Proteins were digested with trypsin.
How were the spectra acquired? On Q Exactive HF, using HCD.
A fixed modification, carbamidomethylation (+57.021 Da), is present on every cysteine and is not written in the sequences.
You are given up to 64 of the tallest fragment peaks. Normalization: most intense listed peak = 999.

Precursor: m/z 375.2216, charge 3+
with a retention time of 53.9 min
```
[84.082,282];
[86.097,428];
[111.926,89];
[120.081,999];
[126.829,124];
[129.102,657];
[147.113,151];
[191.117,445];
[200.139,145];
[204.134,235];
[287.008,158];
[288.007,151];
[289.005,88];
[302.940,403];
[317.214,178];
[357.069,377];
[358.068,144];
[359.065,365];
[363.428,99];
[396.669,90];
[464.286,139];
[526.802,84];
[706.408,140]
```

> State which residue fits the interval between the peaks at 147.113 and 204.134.
The gap is 57.021, which matches glycine (G), residue mass 57.021.

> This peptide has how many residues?
The peptide has 10 residues.

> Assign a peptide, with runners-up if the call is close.
#1 AFAKELFLGK 0.99

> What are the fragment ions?
147.113 -> y1, 204.134 -> y2, 317.214 -> y3, 464.286 -> y4, 706.408 -> y6, 526.802 -> y9²⁺, 129.102 -> y1-H2O, 191.117 -> a2, 200.139 -> int. AK, 84.082 -> imm. K-NH3, 86.097 -> imm. L/I, 120.081 -> imm. F

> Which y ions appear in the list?
y1, y2, y3, y4, y6 and y9.

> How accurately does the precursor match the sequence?
Theoretical m/z = 375.2219, thus error = -0.7 ppm.

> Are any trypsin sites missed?
Number missed: 1, directly after K4.